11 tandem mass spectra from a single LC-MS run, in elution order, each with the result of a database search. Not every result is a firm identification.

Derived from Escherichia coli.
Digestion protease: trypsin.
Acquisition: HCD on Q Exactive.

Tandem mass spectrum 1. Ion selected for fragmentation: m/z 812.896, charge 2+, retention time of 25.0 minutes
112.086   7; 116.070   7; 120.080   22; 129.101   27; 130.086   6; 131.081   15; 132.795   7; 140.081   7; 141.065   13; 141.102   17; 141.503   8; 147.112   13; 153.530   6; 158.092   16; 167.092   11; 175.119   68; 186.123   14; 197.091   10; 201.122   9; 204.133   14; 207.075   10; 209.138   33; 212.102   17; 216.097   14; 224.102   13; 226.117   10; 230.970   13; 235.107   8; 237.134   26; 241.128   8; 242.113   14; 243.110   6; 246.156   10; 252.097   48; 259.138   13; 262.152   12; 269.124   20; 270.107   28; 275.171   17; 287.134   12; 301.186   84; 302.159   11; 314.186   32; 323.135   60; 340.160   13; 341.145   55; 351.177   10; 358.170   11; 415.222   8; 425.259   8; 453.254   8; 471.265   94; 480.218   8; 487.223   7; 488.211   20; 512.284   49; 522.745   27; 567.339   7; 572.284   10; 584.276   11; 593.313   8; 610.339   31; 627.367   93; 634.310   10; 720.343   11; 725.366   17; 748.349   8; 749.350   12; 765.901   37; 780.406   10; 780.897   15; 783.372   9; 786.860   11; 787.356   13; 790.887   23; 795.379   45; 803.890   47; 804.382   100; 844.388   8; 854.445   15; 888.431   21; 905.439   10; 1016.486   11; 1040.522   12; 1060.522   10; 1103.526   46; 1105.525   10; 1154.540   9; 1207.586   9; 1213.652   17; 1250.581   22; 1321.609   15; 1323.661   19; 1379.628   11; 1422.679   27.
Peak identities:
175.119	y1 +R
246.156	y2 +A
471.265	y4 +PQ
627.367	y5 +R
634.310	y10^2
287.134	b2 +[Carbamidomethyl]-QT
358.170	b3 +A
1379.628	b11
453.254	y4-H2O
610.339	y5-NH3
725.366	y6-NH3
888.431	y7-NH3
1016.486	y8-NH3
1103.526	y9-NH3
1250.581	y10-NH3
1422.679	y12-NH3
269.124	b2-H2O
270.107	b2-NH3
340.160	b3-H2O
341.145	b3-NH3
487.223	b4-H2O
488.211	b4-NH3
158.092	a1
259.138	a2
803.890	prec-H2O^2
804.382	prec-NH3^2
216.097	SQ internal
226.117	PQ internal
235.107	FS internal
112.086	imm R-NH3
120.080	imm F
Suggested sequence: [Carbamidomethyl]-QTAFSQYDRPQAR
Estimated confidence: medium

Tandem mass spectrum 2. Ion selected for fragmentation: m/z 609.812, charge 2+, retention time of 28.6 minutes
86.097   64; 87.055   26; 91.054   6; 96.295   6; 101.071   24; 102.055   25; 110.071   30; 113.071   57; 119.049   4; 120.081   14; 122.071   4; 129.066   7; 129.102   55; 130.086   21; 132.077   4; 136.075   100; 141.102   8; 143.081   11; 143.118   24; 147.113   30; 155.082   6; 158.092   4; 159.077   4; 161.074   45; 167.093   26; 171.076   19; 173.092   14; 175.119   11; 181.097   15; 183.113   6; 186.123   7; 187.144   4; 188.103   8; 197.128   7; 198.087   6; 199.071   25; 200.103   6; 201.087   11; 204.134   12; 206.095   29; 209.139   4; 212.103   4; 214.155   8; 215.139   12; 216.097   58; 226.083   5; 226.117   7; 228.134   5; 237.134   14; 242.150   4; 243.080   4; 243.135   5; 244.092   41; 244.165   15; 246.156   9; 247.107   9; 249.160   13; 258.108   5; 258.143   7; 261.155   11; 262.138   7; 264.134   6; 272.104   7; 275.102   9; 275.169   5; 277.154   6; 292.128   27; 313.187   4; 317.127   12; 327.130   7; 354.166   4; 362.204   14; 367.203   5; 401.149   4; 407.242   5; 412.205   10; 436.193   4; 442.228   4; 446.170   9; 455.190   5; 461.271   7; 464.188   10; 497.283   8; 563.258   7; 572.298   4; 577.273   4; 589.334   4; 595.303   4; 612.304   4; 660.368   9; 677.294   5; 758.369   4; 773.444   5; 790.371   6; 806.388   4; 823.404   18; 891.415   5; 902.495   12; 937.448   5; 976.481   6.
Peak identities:
147.113	y1 +K
275.169	y2 +Q
362.204	y3 +S
461.271	y4 +V
589.334	y5 +Q
660.368	y6 +A
773.444	y7 +L
902.495	y8 +E
317.127	b2 +[Carbamidomethyl]-MQ
446.170	b3 +E
129.102	y1-H2O
130.086	y1-NH3
258.143	y2-NH3
572.298	y5-NH3
161.074	a1
86.097	imm L/I
101.071	imm Q
102.055	imm E
Suggested sequence: [Carbamidomethyl]-MQELAQVSQK
Estimated confidence: medium

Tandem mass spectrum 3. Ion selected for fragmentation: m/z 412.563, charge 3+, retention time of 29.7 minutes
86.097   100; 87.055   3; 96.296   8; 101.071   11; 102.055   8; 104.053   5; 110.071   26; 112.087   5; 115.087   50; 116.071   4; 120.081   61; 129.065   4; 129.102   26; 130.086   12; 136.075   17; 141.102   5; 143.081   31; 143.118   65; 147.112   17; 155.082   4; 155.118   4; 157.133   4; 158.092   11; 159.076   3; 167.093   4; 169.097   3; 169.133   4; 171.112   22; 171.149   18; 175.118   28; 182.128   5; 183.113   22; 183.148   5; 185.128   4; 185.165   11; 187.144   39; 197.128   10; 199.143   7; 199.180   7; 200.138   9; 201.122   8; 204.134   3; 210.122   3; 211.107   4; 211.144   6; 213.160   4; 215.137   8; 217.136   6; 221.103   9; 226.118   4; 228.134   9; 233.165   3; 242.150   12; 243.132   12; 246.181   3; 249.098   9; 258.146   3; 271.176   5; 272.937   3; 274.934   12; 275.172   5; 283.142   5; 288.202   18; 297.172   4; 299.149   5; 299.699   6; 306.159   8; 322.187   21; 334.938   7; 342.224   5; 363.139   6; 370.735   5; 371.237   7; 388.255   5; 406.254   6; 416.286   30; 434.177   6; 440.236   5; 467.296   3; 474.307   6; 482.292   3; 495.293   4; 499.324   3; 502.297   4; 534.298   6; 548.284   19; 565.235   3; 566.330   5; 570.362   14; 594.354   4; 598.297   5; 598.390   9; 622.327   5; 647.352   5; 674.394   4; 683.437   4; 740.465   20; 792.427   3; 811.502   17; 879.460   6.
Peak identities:
175.118	y1 +R
322.187	y2 +F
622.327	y4 +K[Carbamidomethyl]D
792.427	y6 +GI
879.460	y7 +S
440.236	y7^2
215.137	b2 +TL
158.092	y1-NH3
197.128	b2-H2O
187.144	a2
86.097	imm L/I
112.087	imm R-NH3
120.081	imm F
Suggested sequence: TLAASGIK[Carbamidomethyl]DFR
Estimated confidence: low
Alternatives: TLAASGIKD[Carbamidomethyl]FR (very low)
Same sequence; the site is what is uncertain.

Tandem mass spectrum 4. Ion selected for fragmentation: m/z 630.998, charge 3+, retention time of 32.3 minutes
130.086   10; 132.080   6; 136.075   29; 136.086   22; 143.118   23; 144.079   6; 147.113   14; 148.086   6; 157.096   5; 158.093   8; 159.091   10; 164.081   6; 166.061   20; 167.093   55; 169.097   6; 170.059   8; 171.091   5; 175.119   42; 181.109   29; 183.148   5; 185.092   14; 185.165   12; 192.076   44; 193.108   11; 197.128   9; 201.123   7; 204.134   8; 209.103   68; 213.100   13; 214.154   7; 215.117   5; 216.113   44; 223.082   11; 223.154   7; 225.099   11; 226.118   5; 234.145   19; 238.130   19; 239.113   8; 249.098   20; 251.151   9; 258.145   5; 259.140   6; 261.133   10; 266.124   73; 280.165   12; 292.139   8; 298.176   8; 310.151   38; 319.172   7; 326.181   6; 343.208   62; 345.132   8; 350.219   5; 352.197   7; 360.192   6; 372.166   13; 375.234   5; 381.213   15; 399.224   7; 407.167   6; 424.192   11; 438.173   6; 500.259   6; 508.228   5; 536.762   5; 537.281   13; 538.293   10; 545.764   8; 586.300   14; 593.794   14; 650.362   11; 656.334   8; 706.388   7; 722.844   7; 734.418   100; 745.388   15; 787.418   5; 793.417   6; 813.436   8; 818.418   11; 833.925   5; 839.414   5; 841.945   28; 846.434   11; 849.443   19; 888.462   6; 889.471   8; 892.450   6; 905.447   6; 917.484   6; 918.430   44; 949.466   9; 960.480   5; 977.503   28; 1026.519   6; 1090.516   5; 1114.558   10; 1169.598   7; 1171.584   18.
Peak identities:
175.119	y1 +R
375.234	y3 +VT
538.293	y4 +Y
734.418	y6 +PV
849.443	y7 +D
977.503	y8 +Q
1171.584	y9 +H[Carbamidomethyl]
586.300	y9^2
793.417	y13^2
841.945	y14^2 +P
209.103	b2 +AH
158.093	y1-NH3
259.140	y2-NH3
960.480	y8-NH3
181.109	a2
280.165	PSL-H2O internal
298.176	PSL internal
360.192	PVY internal
399.224	PSLT internal
438.173	H[Carbamidomethyl]QD internal
706.388	PSLTLH[Carbamidomethyl] internal
136.075	imm Y
Suggested sequence: AHPSLTLH[Carbamidomethyl]QDPVYVTR
Estimated confidence: fairly high
Modified residues: carbamidomethylation on H8
Matched intensity: 31%
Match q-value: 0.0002
Protein: PEP-dependent dihydroxyacetone kinase, dihydroxyacetone-binding subunit DhaK (dhaK, P76015)
Taxon: Escherichia coli

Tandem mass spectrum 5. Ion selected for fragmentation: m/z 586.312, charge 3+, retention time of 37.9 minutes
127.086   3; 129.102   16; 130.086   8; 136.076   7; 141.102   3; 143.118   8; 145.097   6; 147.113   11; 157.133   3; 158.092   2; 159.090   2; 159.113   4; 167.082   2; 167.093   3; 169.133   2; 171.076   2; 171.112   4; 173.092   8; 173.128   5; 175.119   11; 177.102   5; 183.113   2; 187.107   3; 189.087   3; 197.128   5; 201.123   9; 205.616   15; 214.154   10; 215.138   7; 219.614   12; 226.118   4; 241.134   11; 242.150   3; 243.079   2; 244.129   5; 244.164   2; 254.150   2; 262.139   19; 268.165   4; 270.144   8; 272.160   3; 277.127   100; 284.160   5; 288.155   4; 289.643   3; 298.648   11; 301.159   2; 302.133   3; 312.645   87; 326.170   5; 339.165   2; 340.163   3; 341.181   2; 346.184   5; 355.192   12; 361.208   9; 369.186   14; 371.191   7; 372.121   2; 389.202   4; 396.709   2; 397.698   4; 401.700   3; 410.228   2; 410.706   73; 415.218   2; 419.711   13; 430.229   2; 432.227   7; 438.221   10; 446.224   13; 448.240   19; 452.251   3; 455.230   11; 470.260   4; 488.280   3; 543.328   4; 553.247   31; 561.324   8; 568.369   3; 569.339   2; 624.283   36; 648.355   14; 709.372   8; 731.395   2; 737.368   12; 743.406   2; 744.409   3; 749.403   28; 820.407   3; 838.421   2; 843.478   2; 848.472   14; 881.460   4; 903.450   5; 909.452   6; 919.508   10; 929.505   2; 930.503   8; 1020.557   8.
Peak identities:
147.113	y1 +K
262.139	y2 +D
361.208	y3 +V
448.240	y4 +S
561.324	y5 +L
648.355	y6 +S
749.403	y7 +T
848.472	y8 +V
919.508	y9 +A
1020.557	y10 +T
301.159	b2 +[Carbamidomethyl]-RS
438.221	b3 +H
219.614	b3^2
553.247	b4 +D
277.127	b4^2
624.283	b5 +A
312.645	b5^2
737.368	b6 +L
369.186	b6^2
838.421	b7 +T
419.711	b7^2
909.452	b8 +A
455.230	b8^2
129.102	y1-H2O
130.086	y1-NH3
244.129	y2-H2O
430.229	y4-H2O
272.160	y5-H2O^2
731.395	y7-H2O
820.407	b7-H2O
410.706	b7-H2O^2
446.224	b8-H2O^2
410.228	a3
709.372	a6
881.460	a8
143.118	AV-CO internal
145.097	TA-CO internal
159.113	SV-CO internal
171.076	TS-H2O internal
171.112	AV internal
173.092	TA internal
173.128	VT-CO internal
183.113	VT-H2O internal
187.107	SV internal
189.087	TS internal
197.128	LT-H2O internal
201.123	VT internal
215.138	LT internal
270.144	VTS-H2O internal
288.155	VTS internal
302.133	SVD internal
389.202	TSLS internal
415.218	LSVD internal
Suggested sequence: [Carbamidomethyl]-RSHDALTAVTSLSVDK
Estimated confidence: medium
Alternatives: RSH[Carbamidomethyl]DALTAVTSLSVDK (very low)
Same sequence; the site is what is uncertain.

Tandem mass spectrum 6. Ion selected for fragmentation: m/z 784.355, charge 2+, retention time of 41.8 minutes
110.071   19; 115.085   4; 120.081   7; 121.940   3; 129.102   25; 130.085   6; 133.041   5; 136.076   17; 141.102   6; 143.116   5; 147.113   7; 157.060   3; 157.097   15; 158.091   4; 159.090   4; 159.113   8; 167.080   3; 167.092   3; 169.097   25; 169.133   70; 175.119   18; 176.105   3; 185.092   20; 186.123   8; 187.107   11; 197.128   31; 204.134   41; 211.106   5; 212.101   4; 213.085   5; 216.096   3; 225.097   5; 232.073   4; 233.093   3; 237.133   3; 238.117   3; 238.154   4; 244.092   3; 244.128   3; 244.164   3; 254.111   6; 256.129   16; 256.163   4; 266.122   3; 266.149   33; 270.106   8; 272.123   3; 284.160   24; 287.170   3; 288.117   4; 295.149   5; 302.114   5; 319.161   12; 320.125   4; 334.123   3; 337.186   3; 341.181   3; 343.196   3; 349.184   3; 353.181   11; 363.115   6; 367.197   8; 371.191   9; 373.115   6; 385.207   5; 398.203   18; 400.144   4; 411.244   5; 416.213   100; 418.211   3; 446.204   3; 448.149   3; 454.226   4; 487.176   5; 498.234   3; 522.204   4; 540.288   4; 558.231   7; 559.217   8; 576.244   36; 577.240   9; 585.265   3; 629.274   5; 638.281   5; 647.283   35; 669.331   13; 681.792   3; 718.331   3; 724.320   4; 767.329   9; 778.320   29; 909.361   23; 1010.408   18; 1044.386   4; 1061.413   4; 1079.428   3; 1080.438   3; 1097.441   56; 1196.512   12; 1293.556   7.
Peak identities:
147.113	y1 +K
204.134	y2 +G
319.161	y3 +D
416.213	y4 +P
576.244	y5 +C[Carbamidomethyl]
647.283	y6 +A
778.320	y7 +M
909.361	y8 +M
1010.408	y9 +T
1097.441	y10 +S
1196.512	y11 +V
1293.556	y12 +P
187.107	b2 +VS
371.191	b4 +SP
129.102	y1-H2O
130.085	y1-NH3
186.123	y2-H2O
398.203	y4-H2O
558.231	y5-H2O
559.217	y5-NH3
629.274	y6-H2O
1079.428	y10-H2O
638.281	y12-H2O^2
681.792	y13-H2O^2
169.097	b2-H2O
256.129	b3-H2O
353.181	b4-H2O
159.113	a2
343.196	a4
157.097	SP-CO internal
167.080	SP-H2O internal
169.133	PV-CO internal
185.092	SP internal
197.128	PV internal
213.085	PD internal
232.073	AC[Carbamidomethyl] internal
233.093	TM internal
254.111	SSP-H2O internal
266.149	SPV-H2O internal
270.106	PDG internal
272.123	SSP internal
284.160	SPV internal
302.114	STM-H2O internal
320.125	STM internal
334.123	MMA internal
363.115	MAC[Carbamidomethyl] internal
373.115	C[Carbamidomethyl]PD internal
385.207	PVST internal
133.041	imm C(cam)
1080.438	y10-H2O iso1
Suggested sequence: VSSPVSTMMAC[Carbamidomethyl]PDGK picked at isotope +1
Estimated confidence: high
Modified residues: carbamidomethylation on C11
Matched intensity: 76%
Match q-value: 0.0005
Protein: Ecotin (eco, Q8XE46)
Taxon: Escherichia coli

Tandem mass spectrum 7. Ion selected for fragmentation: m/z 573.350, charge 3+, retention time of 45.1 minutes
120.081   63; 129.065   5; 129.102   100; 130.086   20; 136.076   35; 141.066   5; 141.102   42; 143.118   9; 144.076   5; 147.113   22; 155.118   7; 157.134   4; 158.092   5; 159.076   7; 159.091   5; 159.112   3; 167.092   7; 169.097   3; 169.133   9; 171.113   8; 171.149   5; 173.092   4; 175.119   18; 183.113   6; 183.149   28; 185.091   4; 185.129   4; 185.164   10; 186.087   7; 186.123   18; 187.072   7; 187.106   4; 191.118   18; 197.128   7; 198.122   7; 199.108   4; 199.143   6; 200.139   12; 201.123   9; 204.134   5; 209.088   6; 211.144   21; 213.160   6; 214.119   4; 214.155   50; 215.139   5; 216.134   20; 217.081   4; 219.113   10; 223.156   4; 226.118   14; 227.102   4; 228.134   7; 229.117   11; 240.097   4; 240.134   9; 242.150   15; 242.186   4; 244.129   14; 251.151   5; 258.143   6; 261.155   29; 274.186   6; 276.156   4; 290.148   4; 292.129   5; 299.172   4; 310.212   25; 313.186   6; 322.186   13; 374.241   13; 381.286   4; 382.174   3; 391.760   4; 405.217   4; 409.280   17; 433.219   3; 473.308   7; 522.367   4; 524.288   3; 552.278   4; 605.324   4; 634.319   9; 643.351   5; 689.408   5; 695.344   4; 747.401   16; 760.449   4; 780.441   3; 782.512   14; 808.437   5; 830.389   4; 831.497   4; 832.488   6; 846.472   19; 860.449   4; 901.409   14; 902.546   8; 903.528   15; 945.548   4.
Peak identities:
147.113	y1 +K
261.155	y2 +N
374.241	y3 +I
473.308	y4 +V
782.512	y7 +PIV
391.760	y7^2
186.123	b1 +[Carbamidomethyl]-K
695.344	b6
808.437	b7 +L
129.102	y1-H2O
130.086	y1-NH3
244.129	y2-NH3
240.134	b2-NH3
120.081	b2-H2O^2
780.441	a7
290.148	AFA internal
292.129	AYG internal
310.212	PIV internal
382.174	FAY internal
409.280	PIVV internal
522.367	PIVVI internal
136.076	imm Y
Suggested sequence: [Carbamidomethyl]-KAFAYGLKPIVVINK
Estimated confidence: low
Alternatives: K[Carbamidomethyl]AFAYGLKPIVVINK (very low)
Same sequence; the site is what is uncertain.

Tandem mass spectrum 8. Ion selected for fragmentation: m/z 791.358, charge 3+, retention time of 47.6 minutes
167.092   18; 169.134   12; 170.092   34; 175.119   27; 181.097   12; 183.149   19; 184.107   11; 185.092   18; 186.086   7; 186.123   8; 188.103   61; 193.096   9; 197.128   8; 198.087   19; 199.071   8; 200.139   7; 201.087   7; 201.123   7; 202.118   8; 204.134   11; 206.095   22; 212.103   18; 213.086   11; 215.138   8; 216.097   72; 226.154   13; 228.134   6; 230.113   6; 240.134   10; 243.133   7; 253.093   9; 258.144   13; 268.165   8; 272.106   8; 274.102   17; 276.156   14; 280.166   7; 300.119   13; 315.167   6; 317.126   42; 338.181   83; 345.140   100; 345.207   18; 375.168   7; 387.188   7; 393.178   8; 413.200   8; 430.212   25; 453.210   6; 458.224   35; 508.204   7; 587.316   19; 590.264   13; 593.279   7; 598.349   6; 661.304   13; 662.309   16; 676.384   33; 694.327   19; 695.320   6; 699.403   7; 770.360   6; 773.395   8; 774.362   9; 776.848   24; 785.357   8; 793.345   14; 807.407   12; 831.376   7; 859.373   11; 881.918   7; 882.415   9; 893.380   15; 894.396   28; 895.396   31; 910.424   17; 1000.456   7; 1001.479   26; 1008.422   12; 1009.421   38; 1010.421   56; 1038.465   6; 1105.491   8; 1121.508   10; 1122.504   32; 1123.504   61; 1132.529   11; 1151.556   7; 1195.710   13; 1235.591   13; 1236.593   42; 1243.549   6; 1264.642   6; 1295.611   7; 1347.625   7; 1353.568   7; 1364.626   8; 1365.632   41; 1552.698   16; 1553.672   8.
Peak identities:
276.156	y2 +EK
593.279	y5 +STE
694.327	y6 +T
807.407	y7 +I
1001.479	y8 +H[Carbamidomethyl]
1132.529	y9 +M
1295.611	y10 +Y
1552.698	y13 +GAE
776.848	y13^2
881.918	y15^2 +PI
910.424	y16^2 +G
1122.504	y19^2 +TYC[Carbamidomethyl]
230.113	b2 +QT
393.178	b3 +Y
258.144	y2-H2O
387.188	y3-H2O
212.103	b2-H2O
213.086	b2-NH3
375.168	b3-H2O
859.373	b8-H2O
1353.568	b12-H2O
202.118	a2
785.357	prec-H2O^3
882.415	y15^2 iso1
Suggested sequence: QTYC[Carbamidomethyl]GPIGAEYMH[Carbamidomethyl]ITSTEEK
Estimated confidence: medium

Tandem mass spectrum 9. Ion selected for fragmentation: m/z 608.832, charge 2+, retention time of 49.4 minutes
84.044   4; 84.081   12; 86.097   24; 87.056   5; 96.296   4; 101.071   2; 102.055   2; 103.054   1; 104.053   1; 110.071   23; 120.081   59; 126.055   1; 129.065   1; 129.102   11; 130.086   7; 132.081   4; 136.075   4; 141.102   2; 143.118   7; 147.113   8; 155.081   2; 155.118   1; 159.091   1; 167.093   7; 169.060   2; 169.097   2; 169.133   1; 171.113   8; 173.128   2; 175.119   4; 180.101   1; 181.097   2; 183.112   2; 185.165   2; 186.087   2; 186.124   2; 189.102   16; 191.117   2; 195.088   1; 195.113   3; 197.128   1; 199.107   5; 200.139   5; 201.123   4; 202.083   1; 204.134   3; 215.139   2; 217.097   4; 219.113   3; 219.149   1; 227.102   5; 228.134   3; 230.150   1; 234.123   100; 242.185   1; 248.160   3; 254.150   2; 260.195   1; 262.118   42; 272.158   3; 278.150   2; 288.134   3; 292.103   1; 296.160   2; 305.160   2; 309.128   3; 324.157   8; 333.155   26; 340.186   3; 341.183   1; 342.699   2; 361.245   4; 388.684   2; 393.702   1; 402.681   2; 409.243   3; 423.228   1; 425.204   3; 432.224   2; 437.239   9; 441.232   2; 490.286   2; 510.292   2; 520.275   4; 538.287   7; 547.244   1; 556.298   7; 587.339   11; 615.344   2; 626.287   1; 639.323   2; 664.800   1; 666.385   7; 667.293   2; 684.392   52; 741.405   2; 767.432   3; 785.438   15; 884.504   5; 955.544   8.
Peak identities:
147.113	y1 +K
248.160	y2 +T
361.245	y3 +L
490.286	y4 +E
587.339	y5 +P
684.392	y6 +P
342.699	y6^2
785.438	y7 +T
884.504	y8 +V
955.544	y9 +A
262.118	b2 +[Carbamidomethyl]-GF
333.155	b3 +A
432.224	b4 +V
129.102	y1-H2O
130.086	y1-NH3
230.150	y2-H2O
666.385	y6-H2O
767.432	y7-H2O
87.056	a1
234.123	a2
305.160	a3
143.118	AV-CO internal
171.113	AV internal
173.128	VT-CO internal
181.097	TP-H2O internal
183.112	VT-H2O internal
191.117	FA-CO internal
195.113	PP internal
197.128	LT-H2O internal
199.107	TP internal
201.123	VT internal
215.139	LT internal
219.113	FA internal
227.102	PE internal
254.150	AVT-H2O internal
272.158	AVT internal
278.150	TPP-H2O internal
296.160	TPP internal
324.157	PPE internal
340.186	PEL internal
425.204	TPPE internal
437.239	PPEL internal
441.232	PELT internal
538.287	PPELT internal
84.044	imm E-H2O
84.081	imm K-NH3
86.097	imm L/I
102.055	imm E
120.081	imm F
Suggested sequence: [Carbamidomethyl]-GFAVTPPELTK
Estimated confidence: medium

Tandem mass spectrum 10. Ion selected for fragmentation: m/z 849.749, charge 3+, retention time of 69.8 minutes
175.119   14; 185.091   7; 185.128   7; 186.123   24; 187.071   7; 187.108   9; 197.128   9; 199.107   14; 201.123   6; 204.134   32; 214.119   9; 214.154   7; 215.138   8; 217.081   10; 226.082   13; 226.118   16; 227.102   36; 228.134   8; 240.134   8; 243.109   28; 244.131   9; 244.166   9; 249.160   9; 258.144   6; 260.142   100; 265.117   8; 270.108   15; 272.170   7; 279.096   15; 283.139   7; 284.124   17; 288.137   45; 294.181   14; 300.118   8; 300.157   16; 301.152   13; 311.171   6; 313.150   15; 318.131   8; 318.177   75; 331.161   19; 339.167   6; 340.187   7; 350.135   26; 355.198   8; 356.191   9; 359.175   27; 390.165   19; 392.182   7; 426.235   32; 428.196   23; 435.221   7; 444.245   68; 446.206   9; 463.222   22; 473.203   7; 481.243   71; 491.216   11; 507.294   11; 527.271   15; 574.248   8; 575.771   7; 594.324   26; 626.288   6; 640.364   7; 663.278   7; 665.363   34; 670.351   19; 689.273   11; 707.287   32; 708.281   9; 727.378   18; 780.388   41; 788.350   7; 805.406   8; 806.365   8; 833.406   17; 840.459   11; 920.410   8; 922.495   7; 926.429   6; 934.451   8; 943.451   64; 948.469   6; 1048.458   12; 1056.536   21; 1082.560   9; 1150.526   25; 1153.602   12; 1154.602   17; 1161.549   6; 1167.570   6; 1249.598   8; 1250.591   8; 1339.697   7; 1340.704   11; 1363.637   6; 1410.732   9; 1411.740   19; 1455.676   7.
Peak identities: -
Suggested sequence: no confident match

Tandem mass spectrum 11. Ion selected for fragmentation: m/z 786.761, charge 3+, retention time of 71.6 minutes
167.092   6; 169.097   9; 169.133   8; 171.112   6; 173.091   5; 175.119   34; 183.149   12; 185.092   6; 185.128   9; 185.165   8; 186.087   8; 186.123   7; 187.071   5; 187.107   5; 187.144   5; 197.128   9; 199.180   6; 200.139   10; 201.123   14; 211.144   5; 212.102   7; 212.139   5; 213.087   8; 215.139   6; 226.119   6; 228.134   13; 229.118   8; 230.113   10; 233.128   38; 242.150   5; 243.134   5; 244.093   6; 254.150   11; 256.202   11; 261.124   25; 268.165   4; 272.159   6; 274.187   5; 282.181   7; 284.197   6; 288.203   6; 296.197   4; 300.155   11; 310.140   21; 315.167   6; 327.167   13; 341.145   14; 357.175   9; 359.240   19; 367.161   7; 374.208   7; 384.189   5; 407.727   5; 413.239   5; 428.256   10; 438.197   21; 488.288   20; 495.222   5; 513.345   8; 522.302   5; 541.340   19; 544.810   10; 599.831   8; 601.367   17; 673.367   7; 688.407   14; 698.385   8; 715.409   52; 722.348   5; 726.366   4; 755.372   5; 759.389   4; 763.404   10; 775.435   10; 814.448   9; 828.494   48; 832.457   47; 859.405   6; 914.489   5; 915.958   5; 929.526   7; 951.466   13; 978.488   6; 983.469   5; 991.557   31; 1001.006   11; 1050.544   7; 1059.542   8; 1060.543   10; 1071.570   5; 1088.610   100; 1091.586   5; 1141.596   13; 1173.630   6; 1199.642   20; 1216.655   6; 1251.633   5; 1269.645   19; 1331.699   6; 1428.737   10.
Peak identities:
175.119	y1 +R
288.203	y2 +I
359.240	y3 +A
488.288	y4 +E
601.367	y5 +I
715.409	y6 +N
828.494	y7 +L
991.557	y8 +Y
1088.610	y9 +P
544.810	y9^2
1216.655	y10 +Q
1331.699	y11 +D
1428.737	y12 +P
763.404	y13^2 +P
186.123	b2 +KG
315.167	b3 +E
428.256	b4 +L
541.340	b5 +L
688.407	b6 +F
775.435	b7 +S
832.457	b8 +G
1141.596	b11 +PPD
1269.645	b12 +Q
698.385	y6-NH3
1199.642	y10-NH3
599.831	y10-H2O^2
169.097	b2-NH3
814.448	b8-H2O
407.727	b8-H2O^2
1251.633	b12-H2O
185.092	PD-CO internal
185.128	AI internal
187.071	GE internal
200.139	LN-CO internal
213.087	PD internal
215.139	EL-CO internal
226.119	QP internal
228.134	LN internal
233.128	PY-CO internal
243.134	EL internal
244.093	DQ internal
261.124	PY internal
300.155	GEL internal
310.140	PPD internal
341.145	PDQ internal
357.175	NIE internal
367.161	GPPD internal
374.208	PYL internal
413.239	GELL internal
438.197	PPDQ internal
Suggested sequence: KGELLFSGPPDQPYLNIEAIR picked at isotope +1
Estimated confidence: fairly high
Modified residues: none
Matched intensity: 70%
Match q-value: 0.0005
Protein: Translocation and assembly module subunit TamB (tamB, P39321)
Taxon: Escherichia coli